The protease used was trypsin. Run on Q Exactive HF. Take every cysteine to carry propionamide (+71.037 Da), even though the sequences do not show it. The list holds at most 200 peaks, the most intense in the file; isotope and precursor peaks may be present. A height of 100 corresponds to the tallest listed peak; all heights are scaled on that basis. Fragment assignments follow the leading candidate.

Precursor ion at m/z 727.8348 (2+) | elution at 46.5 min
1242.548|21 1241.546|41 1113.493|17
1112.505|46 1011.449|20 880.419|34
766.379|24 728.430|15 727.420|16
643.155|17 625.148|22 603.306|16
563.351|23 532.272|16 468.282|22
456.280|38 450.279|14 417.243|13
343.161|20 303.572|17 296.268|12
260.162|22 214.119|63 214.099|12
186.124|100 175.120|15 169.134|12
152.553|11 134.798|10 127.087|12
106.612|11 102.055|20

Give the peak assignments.
175.120,y1
417.243,y3
532.272,y4
603.306,y5
766.379,y6
880.419,y7
1011.449,y8
1112.505,y9
1241.546,y10
214.119,b2
343.161,b3
186.124,a2
102.055,imm. E
1242.548,y10 M+1

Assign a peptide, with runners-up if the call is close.
NVETMNYADIER
Match probability: 0.99